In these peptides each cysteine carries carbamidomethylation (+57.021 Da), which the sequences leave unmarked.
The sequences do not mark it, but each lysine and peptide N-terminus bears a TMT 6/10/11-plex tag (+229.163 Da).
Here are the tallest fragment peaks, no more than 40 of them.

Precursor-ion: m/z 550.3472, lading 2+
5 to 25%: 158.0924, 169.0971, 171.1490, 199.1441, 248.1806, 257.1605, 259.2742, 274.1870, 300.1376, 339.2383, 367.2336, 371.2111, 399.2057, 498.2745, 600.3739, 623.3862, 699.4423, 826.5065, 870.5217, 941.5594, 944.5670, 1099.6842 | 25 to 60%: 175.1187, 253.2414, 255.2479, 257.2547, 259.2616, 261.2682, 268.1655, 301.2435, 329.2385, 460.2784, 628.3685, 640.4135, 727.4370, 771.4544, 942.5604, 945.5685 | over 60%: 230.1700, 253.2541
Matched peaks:
- 175.1187: y1+ +R
- 274.1870: y2+ +V
- 640.4135: y6+
- 771.4544: y7+ +M
- 329.2385: b1+ +V
- 460.2784: b2+ +M
- 628.3685: b4+ +PA
- 727.4370: b5+ +V
- 826.5065: b6+ +V
- 158.0924: y1-NH3+
- 257.1605: y2-NH3+
- 623.3862: y6-NH3+
- 301.2435: a1+
- 600.3739: a4+
- 699.4423: a5+
- 1099.6842: precursor+
- 268.1655: PAV internal
- 300.1376: MPA internal
- 367.2336: PAVV internal
- 399.2057: MPAV internal
- 230.1700: intact tag
Candidates, best first:
  VMPAVVVR, confident
Formula: C47[13C]4H91N12[15N]O11S
Monoisotopic mass: 1098.6786 Da
Precursor error: +1.1 ppm
Explained intensity: 51%
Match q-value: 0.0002
Protein's organism: Mytilus galloprovincialis
Precursor neutral mass: 1098.680 Da

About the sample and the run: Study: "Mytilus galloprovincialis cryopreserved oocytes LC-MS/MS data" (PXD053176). Sample source (organism): Mytilus galloprovincialis. Experimental condition: material: oocytes; multiplexed conditions: seawater control, DMSO 1.5 M, ethylene glycol 1.5 M, each cryoprotectant with flash freezing or monitored slow freezing; fraction: 7. Proteins were cut into peptides with trypsin. What were the spectra measured on? LTQ Orbitrap Elite.